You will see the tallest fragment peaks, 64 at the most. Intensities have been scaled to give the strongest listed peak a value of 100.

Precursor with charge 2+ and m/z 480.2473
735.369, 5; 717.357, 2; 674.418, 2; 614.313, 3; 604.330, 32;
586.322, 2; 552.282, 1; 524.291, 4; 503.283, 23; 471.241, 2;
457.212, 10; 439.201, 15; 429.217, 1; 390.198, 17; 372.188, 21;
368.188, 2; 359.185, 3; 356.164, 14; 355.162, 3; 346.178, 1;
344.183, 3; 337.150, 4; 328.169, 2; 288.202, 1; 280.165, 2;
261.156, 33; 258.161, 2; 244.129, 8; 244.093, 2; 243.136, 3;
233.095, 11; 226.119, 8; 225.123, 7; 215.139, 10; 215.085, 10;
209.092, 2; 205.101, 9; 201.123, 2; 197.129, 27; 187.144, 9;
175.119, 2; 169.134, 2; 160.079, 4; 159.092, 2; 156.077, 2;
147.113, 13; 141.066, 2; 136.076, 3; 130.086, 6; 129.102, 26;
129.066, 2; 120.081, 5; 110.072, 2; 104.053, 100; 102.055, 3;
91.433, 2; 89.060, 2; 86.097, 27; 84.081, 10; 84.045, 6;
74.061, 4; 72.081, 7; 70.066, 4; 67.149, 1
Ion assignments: 147.113 (y1); 261.156 (y2); 390.198 (y3); 503.283 (y4); 604.330 (y5); 735.369 (y6); 368.188 (y6++); 225.123 (b2); 356.164 (b3); 457.212 (b4); 129.102 (y1-H2O); 130.086 (y1-NH3); 244.129 (y2-NH3); 372.188 (y3-H2O); 586.322 (y5-H2O); 717.357 (y6-H2O); 359.185 (y6-H2O++); 439.201 (b4-H2O); 552.282 (b5-H2O); 84.045 (a1); 197.129 (a2); 328.169 (a3); 429.217 (a4); 471.241 (precursor-H2O++); 187.144 (int. TL-CO); 205.101 (int. MT-CO); 215.085 (int. MT-H2O); 215.139 (int. TL); 233.095 (int. MT); 243.136 (int. LE); 244.093 (int. EN); 344.183 (int. TLE); 346.178 (int. LMT); 74.061 (T immonium); 84.081 (K-NH3 immonium); 86.097 (L/I immonium); 102.055 (E immonium); 104.053 (M immonium)
Top candidate: (pyro)-QLMTLENK
Certainty: very strong, 99%
Close rivals: none close
Calculated monoisotopic mass: 958.4794 Da
Backbone bonds with an ion: 6 of 7
Measured neutral mass: 958.480 Da
Residues whose order the peaks leave open: Q1-L2

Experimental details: Organism(s): Mus musculus. Sample details: strain: B16F10; material: cells; genotype: stable expression of TurboID-MFN2; extract: streptavidin pull-down of biotinylated proteins. The digesting enzyme was trypsin. Tandem mass spectra were obtained on Q Exactive by means of HCD fragmentation.